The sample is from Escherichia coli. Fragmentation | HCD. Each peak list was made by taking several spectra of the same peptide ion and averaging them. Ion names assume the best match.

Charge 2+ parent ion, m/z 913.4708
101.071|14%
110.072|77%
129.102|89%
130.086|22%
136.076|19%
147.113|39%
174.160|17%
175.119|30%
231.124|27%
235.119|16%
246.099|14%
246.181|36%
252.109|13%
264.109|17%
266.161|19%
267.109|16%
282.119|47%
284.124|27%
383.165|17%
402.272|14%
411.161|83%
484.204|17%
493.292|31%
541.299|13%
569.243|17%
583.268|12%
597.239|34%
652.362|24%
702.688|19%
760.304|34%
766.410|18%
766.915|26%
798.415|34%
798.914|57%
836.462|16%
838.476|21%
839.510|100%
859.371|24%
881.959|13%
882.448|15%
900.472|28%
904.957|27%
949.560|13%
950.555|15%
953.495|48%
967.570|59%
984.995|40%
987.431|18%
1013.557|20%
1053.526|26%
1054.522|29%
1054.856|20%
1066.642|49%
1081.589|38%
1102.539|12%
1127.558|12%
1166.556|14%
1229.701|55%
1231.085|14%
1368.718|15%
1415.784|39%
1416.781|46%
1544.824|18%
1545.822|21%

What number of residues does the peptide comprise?
Residues: 15.

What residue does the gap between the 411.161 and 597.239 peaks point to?
With a residue mass of 186.079, tryptophan (W) matches the gap of 186.078.

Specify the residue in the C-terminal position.
Arginine [R].

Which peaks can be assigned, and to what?
y1 +R (175.119), y7 (839.510), y8 +Q (967.570), y9 +V (1066.642), y10 +Y (1229.701), y11 +W (1415.784), y12 +E (1544.824), b3 +GSH (282.119), b4 +E (411.161), b5 +W (597.239), b6 +Y (760.304), b7 +V (859.371), b8 +Q (987.431), b3-18 (264.109), a4 (383.165), a5 (569.243), precursor-17^2 (904.957), internal HE (267.109), immonium Q (101.071), immonium H (110.072), immonium Y (136.076), y11 isotope (1416.781), y12 isotope (1545.822)

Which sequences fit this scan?
GSHEWYVQPQLQVVR
ID confidence: 99%

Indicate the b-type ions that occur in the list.
b3, b4, b5, b6, b7 and b8.

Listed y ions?
y1, y7, y8, y9, y10, y11 and y12.

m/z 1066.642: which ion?
mz=1066.642; ion=y9; description=the last 9 residues (VQPQLQVVR), charge 1+